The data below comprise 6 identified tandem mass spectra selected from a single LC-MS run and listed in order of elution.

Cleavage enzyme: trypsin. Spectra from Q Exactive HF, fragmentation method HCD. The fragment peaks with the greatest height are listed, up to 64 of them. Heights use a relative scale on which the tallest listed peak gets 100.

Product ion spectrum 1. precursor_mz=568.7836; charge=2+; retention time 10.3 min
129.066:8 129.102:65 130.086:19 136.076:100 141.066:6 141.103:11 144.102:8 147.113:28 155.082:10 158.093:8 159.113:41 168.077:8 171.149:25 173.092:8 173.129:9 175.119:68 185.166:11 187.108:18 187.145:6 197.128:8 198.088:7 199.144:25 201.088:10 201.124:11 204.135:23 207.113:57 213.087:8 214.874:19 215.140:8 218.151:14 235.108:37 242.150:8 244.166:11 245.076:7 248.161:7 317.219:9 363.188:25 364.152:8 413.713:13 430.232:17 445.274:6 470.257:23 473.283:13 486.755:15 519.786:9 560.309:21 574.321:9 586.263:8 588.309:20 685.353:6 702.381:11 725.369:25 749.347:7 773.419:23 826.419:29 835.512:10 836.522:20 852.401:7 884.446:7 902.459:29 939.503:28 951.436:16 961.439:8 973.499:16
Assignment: YAEAQEQIGK 0.99
Backbone bonds with an ion: 9 of 9
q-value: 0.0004
Observed mass: 1135.553 Da
Ion assignments: y_1-H2O 129.102, y_1-NH3 130.086, imm(Y) 136.076, y_1 147.113, y_2-NH3 187.108, y_2 204.135, a_2 207.113, b_2 235.108, y_3 317.219, b_3 364.152, y_4 445.274, y_5 574.321, y_6-NH3 685.353, y_6 702.381, y_7 773.419, y_8-H2O 884.446, y_8 902.459, y_9 973.499
Another precursor seems to contribute: VVLTHDVAQR/2 at m/z 569.32, with y_1 175.119, b_2 199.144, y_4 473.283, y_5 588.309, y_6 725.369, y_7 826.419, y_8 939.503

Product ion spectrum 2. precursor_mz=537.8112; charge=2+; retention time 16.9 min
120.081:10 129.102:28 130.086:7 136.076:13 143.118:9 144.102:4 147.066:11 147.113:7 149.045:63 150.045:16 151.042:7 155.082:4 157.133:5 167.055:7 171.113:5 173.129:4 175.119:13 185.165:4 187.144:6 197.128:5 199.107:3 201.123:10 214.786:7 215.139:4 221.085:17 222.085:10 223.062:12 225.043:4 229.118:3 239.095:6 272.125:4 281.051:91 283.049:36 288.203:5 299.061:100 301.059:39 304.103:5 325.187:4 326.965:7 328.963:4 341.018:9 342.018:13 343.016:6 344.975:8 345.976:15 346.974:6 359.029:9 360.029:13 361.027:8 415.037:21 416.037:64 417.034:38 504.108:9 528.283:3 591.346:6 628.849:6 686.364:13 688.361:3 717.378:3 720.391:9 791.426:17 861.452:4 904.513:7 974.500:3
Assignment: GIIAETTLTR 0.90
Backbone bonds with an ion: 5 of 9
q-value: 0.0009
Observed mass: 1073.608 Da
Ion assignments: a_2 143.118, b_2 171.113, y_1 175.119, y_5 591.346, y_6 720.391, y_7 791.426, y_8 904.513

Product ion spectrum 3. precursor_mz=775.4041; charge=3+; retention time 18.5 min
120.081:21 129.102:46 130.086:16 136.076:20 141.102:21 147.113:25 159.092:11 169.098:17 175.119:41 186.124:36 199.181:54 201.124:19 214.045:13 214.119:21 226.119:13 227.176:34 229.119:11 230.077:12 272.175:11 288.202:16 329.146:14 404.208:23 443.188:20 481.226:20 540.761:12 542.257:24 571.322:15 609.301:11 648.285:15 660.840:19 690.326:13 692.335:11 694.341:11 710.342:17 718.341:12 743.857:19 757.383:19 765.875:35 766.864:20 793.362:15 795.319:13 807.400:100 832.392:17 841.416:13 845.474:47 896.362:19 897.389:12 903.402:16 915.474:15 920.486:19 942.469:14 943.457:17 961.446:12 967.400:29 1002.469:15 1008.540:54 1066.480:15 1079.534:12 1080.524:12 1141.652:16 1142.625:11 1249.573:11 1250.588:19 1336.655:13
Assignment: ILAEANHPLVTVVATM[+15.9949]DEAADK 0.90
Backbone bonds with an ion: 8 of 21
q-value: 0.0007
Observed mass: 2323.190 Da
Ion assignments: y_1-H2O 129.102, y_1-NH3 130.086, y_1 147.113, a_2 199.181, b_2 227.176, y_4 404.208, b_11-H2O^2 571.322, y_6 648.285, y_7 795.319, y_8 896.362, y_9-CH4SO 903.402, y_9 967.400, y_10-CH4SO 1002.469, y_10 1066.480, b_21-H2O^2 1080.524, b_11-H2O 1141.652, b_11-NH3 1142.625, y_12-NH3 1249.573

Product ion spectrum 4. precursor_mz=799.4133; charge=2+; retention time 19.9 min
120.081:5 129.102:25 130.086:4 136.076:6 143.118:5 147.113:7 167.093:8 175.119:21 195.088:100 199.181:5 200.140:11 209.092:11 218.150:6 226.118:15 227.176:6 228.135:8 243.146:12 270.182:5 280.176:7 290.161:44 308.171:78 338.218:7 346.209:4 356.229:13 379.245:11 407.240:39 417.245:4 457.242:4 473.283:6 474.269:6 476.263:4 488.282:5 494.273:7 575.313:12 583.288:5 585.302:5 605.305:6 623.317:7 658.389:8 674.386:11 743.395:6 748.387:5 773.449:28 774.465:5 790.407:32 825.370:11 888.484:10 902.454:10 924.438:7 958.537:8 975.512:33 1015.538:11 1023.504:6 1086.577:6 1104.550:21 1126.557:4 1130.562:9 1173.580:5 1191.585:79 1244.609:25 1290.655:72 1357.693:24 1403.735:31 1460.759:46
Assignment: HGIVSESDVVSALER 0.99
Backbone bonds with an ion: 13 of 14
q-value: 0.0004
Observed mass: 1596.812 Da
Ion assignments: a_2 167.093, y_1 175.119, b_2 195.088, internal GIV 270.182, a_3 280.176, b_3-H2O 290.161, b_3 308.171, a_4 379.245, b_4 407.240, y_3 417.245, b_5-H2O 476.263, y_4 488.282, b_5 494.273, y_5 575.313, b_6-H2O 605.305, b_6 623.317, y_6 674.386, y_7 773.449, prec-H2O^2 790.407, b_8 825.370, y_8 888.484, b_9 924.438, y_9 975.512, b_10 1023.504, y_10 1104.550, y_11-H2O 1173.580, y_11 1191.585, y_12 1290.655, y_13 1403.735, y_14 1460.759

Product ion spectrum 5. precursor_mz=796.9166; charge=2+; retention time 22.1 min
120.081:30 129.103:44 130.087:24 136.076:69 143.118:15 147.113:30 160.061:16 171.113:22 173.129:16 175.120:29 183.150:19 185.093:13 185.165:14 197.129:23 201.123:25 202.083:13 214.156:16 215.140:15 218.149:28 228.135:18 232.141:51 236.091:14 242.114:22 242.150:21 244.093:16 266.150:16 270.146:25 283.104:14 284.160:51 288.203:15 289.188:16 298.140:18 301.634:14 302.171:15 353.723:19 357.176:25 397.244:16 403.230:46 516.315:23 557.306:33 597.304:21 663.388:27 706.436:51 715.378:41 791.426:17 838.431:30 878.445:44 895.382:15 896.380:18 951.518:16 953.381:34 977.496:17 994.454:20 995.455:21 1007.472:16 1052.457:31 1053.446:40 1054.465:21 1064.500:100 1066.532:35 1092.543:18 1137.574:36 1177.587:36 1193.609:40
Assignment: LGADVADLGFVETSAK 0.99
Backbone bonds with an ion: 9 of 15
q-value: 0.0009
Observed mass: 1591.819 Da
Ion assignments: imm(F) 120.081, y_1-H2O 129.103, y_1-NH3 130.087, a_2 143.118, y_1 147.113, b_2 171.113, y_2-NH3 201.123, a_3 214.156, y_2 218.149, b_3 242.150, internal GAD 244.093, b_4 357.176, y_8 838.431, y_9 951.518, y_10 1066.532, y_11 1137.574

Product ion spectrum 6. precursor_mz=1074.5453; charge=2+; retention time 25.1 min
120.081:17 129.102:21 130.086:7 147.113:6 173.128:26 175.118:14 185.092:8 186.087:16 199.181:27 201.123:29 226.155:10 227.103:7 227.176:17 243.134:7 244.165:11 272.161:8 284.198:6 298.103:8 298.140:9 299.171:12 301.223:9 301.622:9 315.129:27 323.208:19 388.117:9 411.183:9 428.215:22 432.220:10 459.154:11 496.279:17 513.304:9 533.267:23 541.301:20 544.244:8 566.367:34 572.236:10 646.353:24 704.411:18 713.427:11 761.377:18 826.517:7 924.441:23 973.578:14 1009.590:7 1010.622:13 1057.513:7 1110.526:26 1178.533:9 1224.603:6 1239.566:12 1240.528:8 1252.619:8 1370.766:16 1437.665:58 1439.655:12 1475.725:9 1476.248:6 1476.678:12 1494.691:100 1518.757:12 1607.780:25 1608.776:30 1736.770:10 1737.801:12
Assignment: LIGQELGPTEWYDITQER 0.90
Backbone bonds with an ion: 13 of 17
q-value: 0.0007
Observed mass: 2147.076 Da
Ion assignments: y_1 175.118, internal GQ 186.087, a_2 199.181, b_2 227.176, internal EL 243.134, b_3 284.198, internal IGQ 299.171, internal GQE 315.129, internal IGQE 428.215, y_3 432.220, a_5 513.304, y_4 533.267, b_5 541.301, y_5 646.353, y_6 761.377, y_7 924.441, y_8 1110.526, y_9 1239.566, y_11 1437.665, y_12-H2O 1476.678, y_12 1494.691, y_13 1607.780, y_13+i 1608.776